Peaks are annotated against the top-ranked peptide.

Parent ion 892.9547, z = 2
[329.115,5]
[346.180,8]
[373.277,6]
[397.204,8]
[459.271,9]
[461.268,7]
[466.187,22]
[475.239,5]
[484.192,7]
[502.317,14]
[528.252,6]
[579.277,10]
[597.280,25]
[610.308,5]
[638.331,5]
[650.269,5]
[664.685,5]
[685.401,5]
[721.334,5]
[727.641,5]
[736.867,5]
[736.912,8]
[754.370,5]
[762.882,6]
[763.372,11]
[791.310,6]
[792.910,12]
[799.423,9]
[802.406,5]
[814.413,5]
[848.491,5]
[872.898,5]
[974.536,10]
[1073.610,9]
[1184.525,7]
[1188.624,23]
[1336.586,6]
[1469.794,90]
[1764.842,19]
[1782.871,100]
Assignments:
373.28	y3+
502.32	y4+
974.54	y8+
1188.62	y10+
1469.79	y13+
792.91	y14++
597.28	b6+
466.19	b5-H2O+
579.28	b6-H2O+
397.20	int(DPAL)
Assignment: EADPALDVETEIEILK
Confidence: 90%
Molecular formula: C78H129N17O30
Share of listed intensity explained: 43%
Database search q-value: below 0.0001

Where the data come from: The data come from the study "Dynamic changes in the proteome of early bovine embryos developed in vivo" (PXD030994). The origin of the sample is Bos taurus. The study follows proteome changes across preimplantation development of bovine embryos produced in vivo in superovulated, inseminated donor cows. Pools of embryos at successive stages (8-12 cell, morula, compact morula, blastocyst in these runs) were compared by label-free spectral counting, with pairwise comparisons between consecutive stages. Sample details: strain: Holstein (donor dams); material: pooled embryos; setting: developed in vivo; time: blastocyst. Protease for the digest: trypsin. Instrument | timsTOF Pro.